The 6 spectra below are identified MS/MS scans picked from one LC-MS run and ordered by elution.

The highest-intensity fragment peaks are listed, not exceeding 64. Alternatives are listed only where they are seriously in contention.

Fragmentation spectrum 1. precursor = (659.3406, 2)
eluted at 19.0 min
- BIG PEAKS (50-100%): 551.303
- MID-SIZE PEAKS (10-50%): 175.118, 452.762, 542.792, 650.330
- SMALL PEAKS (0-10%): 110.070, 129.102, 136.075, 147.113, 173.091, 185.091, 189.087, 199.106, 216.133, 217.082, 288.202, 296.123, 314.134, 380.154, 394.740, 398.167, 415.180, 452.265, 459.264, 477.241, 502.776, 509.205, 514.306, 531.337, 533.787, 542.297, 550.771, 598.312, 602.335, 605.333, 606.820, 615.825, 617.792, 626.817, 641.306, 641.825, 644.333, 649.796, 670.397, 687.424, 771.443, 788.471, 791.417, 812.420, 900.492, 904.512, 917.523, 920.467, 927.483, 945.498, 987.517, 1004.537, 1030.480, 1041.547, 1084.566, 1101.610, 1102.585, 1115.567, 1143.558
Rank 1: SEPSETGVSRLR
Match confidence: 99%
Theoretical neutral mass: 1316.6684 Da; Matched intensity: 72%
Assigned peaks:
175.118  y_1 +R
288.202  y_2 +L
531.337  y_4 +SR
687.424  y_6 +GV
788.471  y_7 +T
394.740  y_7++
917.523  y_8 +E
459.264  y_8++
1004.537  y_9 +S
502.776  y_9++
1101.610  y_10 +P
551.303  y_10++
615.825  y_11++ +E
217.082  b_2 +SE
314.134  b_3 +P
1030.480  b_10
1143.558  b_11 +L
514.306  y_4-NH3
670.397  y_6-NH3
771.443  y_7-NH3
900.492  y_8-NH3
987.517  y_9-NH3
1084.566  y_10-NH3
542.297  y_10-H2O++
542.792  y_10-NH3++
606.820  y_11-H2O++
296.123  b_3-H2O
189.087  a_2
1115.567  a_11
650.330  precursor-H2O++
185.091  internal-PS
415.180  internal-PSET

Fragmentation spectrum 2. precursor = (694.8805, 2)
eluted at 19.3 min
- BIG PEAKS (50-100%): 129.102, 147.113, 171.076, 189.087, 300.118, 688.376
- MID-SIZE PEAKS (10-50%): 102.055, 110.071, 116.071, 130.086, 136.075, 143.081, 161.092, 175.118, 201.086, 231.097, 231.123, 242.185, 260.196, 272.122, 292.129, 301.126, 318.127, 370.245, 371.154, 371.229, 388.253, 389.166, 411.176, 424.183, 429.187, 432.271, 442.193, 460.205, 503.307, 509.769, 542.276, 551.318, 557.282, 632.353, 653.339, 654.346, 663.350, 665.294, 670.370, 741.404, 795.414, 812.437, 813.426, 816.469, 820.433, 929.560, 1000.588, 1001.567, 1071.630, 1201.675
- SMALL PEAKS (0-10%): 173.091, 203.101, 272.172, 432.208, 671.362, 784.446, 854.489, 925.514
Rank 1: STEAAIKHYQIK
Match confidence: 99%
Theoretical neutral mass: 1387.7460 Da; Matched intensity: 72%
Assigned peaks:
147.113  y_1 +K
260.196  y_2 +I
388.253  y_3 +Q
551.318  y_4 +Y
688.376  y_5 +H
816.469  y_6 +K
929.560  y_7 +I
1000.588  y_8 +A
1071.630  y_9 +A
189.087  b_2 +ST
318.127  b_3 +E
389.166  b_4 +A
460.205  b_5 +A
129.102  y_1-H2O
130.086  y_1-NH3
242.185  y_2-H2O
370.245  y_3-H2O
371.229  y_3-NH3
171.076  b_2-H2O
300.118  b_3-H2O
371.154  b_4-H2O
442.193  b_5-H2O
820.433  b_8-H2O
161.092  a_2
432.208  a_5
143.081  internal-AA
173.091  internal-EA-CO
201.086  internal-EA
203.101  internal-TE-CO
231.097  internal-TE
272.122  internal-EAA
292.129  internal-YQ
301.126  internal-HY
429.187  internal-HYQ
557.282  internal-KHYQ
102.055  immonium E
110.071  immonium H
136.075  immonium Y

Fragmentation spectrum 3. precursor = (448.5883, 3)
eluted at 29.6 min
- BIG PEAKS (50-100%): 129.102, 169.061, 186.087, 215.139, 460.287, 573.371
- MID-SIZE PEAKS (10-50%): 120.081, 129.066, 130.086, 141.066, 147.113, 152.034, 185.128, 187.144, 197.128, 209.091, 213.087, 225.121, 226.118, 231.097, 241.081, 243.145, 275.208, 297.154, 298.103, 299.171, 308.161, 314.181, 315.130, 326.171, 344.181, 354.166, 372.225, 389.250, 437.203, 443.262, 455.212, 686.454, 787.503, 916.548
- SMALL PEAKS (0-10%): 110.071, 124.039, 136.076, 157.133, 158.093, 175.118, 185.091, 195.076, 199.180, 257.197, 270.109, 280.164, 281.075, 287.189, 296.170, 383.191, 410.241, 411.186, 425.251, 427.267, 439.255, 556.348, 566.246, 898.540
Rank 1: GQEIETILANKK
Match confidence: 99%
Theoretical neutral mass: 1342.7456 Da; Matched intensity: 72%
Assigned peaks:
147.113  y_1 +K
275.208  y_2 +K
389.250  y_3 +N
460.287  y_4 +A
573.371  y_5 +L
287.189  y_5++
686.454  y_6 +I
787.503  y_7 +T
916.548  y_8 +E
186.087  b_2 +GQ
315.130  b_3 +E
129.102  y_1-H2O
130.086  y_1-NH3
257.197  y_2-H2O
372.225  y_3-NH3
443.262  y_4-NH3
556.348  y_5-NH3
898.540  y_8-H2O
169.061  b_2-NH3
298.103  b_3-NH3
411.186  b_4-NH3
158.093  a_2
157.133  internal-LA-CO
185.128  internal-LA
187.144  internal-TI-CO
197.128  internal-TI-H2O
213.087  internal-ET-H2O
215.139  internal-TI
231.097  internal-ET
243.145  internal-NK
299.171  internal-LAN
314.181  internal-ANK
326.171  internal-IET-H2O
344.181  internal-IET
427.267  internal-LANK

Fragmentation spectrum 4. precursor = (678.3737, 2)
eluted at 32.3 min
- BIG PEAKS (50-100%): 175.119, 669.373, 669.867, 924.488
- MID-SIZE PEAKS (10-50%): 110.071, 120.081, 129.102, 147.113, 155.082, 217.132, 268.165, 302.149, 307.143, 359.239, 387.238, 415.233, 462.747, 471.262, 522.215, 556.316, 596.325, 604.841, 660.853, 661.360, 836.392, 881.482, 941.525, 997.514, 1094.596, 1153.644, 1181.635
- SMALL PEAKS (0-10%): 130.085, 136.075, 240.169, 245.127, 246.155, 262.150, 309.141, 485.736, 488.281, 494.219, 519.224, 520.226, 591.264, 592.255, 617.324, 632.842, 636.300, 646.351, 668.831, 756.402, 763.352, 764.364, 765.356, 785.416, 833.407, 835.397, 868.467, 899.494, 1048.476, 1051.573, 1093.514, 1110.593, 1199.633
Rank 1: FPGIPAREELAR
Match confidence: 99%
Theoretical neutral mass: 1354.7357 Da; Matched intensity: 67%
Assigned peaks:
175.119  y_1 +R
246.155  y_2 +A
359.239  y_3 +L
488.281  y_4 +E
617.324  y_5 +E
941.525  y_8 +PAR
471.262  y_8++
556.316  y_10++ +GI
604.841  y_11++ +P
245.127  b_2 +FP
302.149  b_3 +G
415.233  b_4 +I
868.467  b_8
997.514  b_9 +E
1110.593  b_10 +L
1181.635  b_11 +A
756.402  y_6-NH3
924.488  y_8-NH3
462.747  y_8-NH3++
1094.596  y_10-NH3
596.325  y_11-NH3++
217.132  a_2
387.238  a_4
669.373  precursor-H2O++
669.867  precursor-NH3++
155.082  internal-PG
268.165  internal-PGI
120.081  immonium F

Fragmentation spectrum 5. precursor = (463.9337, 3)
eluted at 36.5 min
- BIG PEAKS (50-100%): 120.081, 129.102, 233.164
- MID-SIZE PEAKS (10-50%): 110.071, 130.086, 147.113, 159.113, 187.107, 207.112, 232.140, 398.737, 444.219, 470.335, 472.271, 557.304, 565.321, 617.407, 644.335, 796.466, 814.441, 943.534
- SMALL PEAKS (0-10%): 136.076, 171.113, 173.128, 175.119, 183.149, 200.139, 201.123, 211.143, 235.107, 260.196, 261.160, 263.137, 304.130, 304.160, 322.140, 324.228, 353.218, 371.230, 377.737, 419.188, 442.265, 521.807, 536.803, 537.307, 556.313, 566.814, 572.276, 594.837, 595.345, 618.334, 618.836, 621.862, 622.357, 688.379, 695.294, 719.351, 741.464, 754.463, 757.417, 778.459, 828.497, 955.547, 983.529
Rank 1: FISVFPRTPPTK
Match confidence: 99%
Theoretical neutral mass: 1388.7816 Da; Matched intensity: 54%
Assigned peaks:
147.113  y_1 +K
442.265  y_4 +PPT
796.466  y_7 +PRT
398.737  y_7++
943.534  y_8 +F
472.271  y_8++
521.807  y_9++ +V
565.321  y_10++ +S
621.862  y_11++ +I
261.160  b_2 +FI
129.102  y_1-H2O
130.086  y_1-NH3
778.459  y_7-H2O
556.313  y_10-H2O++
233.164  a_2
159.113  internal-SV-CO
173.128  internal-IS-CO
187.107  internal-SV
201.123  internal-IS
120.081  immonium F

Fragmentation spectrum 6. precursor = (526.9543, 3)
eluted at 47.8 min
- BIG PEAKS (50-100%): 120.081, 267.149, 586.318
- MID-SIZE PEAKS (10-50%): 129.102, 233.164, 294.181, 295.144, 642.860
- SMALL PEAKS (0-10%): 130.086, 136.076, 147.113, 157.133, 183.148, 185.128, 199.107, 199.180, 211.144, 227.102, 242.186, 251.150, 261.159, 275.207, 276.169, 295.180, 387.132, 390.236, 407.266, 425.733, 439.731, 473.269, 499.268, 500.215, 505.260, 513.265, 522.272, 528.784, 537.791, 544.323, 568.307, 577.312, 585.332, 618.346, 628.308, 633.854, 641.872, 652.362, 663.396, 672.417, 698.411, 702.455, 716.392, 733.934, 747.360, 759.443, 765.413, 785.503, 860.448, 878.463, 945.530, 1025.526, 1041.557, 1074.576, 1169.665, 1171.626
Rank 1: FFIPEC[Carbamidomethyl]LKHIFK
Match confidence: 99%
Theoretical neutral mass: 1577.8428 Da; Matched intensity: 79%
Assigned peaks:
147.113  y_1 +K
294.181  y_2 +F
407.266  y_3 +I
544.323  y_4 +H
672.417  y_5 +K
785.503  y_6 +L
945.530  y_7 +C[Carbamidomethyl]
473.269  y_7++
1074.576  y_8 +E
537.791  y_8++
1171.626  y_9 +P
586.318  y_9++
642.860  y_10++ +I
716.392  y_11++ +F
295.144  b_2 +FF
129.102  y_1-H2O
130.086  y_1-NH3
276.169  y_2-H2O
390.236  y_3-NH3
528.784  y_8-H2O++
577.312  y_9-H2O++
633.854  y_10-H2O++
267.149  a_2
183.148  internal-IP-CO
199.107  internal-PE-CO
211.144  internal-IP
227.102  internal-PE
233.164  internal-FI-CO
242.186  internal-LK
251.150  internal-HI
261.159  internal-FI
387.132  internal-PEC[Carbamidomethyl]
500.215  internal-IPEC[Carbamidomethyl]
628.308  internal-PEC[Carbamidomethyl]LK
120.081  immonium F

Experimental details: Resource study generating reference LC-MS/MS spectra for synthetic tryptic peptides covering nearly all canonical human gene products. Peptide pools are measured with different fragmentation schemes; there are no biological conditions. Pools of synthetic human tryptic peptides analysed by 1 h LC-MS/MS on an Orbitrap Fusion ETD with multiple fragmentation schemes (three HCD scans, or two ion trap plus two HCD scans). Experimental condition: run type: standard. Fragmentation method: HCD. Source: synthetic peptides.